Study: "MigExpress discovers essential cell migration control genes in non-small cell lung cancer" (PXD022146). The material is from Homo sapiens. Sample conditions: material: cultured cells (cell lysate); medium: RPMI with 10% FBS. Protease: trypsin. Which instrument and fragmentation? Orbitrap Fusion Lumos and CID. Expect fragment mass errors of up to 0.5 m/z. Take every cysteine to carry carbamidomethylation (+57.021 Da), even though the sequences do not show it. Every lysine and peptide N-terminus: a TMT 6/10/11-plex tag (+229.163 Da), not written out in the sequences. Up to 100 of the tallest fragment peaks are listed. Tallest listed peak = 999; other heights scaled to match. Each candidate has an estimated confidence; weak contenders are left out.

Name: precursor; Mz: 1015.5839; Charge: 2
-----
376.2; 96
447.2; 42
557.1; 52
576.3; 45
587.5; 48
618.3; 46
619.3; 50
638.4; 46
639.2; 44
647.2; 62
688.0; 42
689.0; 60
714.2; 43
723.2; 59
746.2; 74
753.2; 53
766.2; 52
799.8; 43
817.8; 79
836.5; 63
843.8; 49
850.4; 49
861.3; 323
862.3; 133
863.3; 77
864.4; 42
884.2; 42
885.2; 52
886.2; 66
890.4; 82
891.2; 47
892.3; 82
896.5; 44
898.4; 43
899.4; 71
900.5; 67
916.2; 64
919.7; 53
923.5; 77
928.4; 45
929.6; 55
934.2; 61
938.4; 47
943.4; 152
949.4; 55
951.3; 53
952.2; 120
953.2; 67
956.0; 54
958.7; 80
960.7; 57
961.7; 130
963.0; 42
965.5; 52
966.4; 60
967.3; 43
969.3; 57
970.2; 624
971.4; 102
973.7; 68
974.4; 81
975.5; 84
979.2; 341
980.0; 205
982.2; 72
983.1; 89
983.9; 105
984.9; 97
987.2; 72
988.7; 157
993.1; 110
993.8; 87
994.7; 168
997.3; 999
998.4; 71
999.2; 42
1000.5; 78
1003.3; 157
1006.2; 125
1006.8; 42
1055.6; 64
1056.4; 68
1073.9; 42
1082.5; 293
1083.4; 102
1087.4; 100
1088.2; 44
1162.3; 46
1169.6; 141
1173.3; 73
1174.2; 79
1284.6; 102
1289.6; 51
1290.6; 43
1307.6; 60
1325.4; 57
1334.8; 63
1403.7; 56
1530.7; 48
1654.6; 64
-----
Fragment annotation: 376.2 is y1 | 576.3 is y3 | 619.3 is a4 | 647.2 is b4 | 746.2 is b5 | 861.3 is b6 | 862.3 is b6 M+1 | 943.4 is y6 | 974.4 is b7 | 1006.2 is precursor-H2O^2 | 1056.4 is y7 | 1087.4 is b8 | 1169.6 is y8 | 1284.6 is y9 | 1289.6 is b10-H2O | 1307.6 is b10 | 1530.7 is y11
What it could be:
* AAQFVDLLGYFSLK (prob. 75%)
Observed mass: 2029.153 Da